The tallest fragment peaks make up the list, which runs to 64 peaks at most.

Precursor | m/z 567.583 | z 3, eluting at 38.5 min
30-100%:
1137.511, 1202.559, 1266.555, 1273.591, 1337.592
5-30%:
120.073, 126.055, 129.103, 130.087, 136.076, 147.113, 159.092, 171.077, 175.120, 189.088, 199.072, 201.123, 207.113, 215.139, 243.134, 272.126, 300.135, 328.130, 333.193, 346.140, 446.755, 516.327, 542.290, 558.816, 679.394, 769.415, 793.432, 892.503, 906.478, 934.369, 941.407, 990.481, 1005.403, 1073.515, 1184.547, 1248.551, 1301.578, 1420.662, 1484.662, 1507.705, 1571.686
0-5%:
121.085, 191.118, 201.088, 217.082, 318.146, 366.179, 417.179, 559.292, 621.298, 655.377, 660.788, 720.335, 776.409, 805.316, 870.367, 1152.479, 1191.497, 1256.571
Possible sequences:
1. ESFAEM[+15.9949]NRGSNEWK - 99%
Bond coverage: 9 of 13
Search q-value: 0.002
From protein: Cytochrome c oxidase subunit 4 isoform 1, mitochondrial (COX4I1, P13073)
Residues: 88-101
Precursor neutral mass: 1699.727 Da
Residues the ladder does not order: N7-R8, G9-E12
Assignments: y11 = 1337.59, y10 = 1266.56, y11-CH4SO = 1273.59, y10-CH4SO = 1202.56, y9 = 1137.51, y12 = 1484.66, y2 = 333.19, imm W = 159.09, y12-CH4SO = 1420.66, b3-H2O = 346.14, y9-CH4SO = 1073.52, y1-H2O = 129.10, y1 = 147.11, y10-H2O = 1248.55, y13 = 1571.69, b2-H2O = 199.07, y8 = 990.48, a2 = 189.09, y13-CH4SO = 1507.71, y1-NH3 = 130.09, b4-H2O = 417.18, y6 = 720.34, b2 = 217.08, int. AE = 201.09, y11-NH3(2+) = 660.79
Likely interfering peptide: ELVNYVNKR, charge 2, m/z 567.82; its peaks: y1 = 175.12, b2 = 243.13, y4 = 516.33, y5 = 679.39, y6 = 793.43, y7 = 892.50

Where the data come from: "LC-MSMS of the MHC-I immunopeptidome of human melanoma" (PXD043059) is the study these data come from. The sample comes from Homo sapiens. Sample details: extract: MHC class I immunoprecipitated peptides. Measurement was carried out with no protease digestion. Spectra from orbitrap.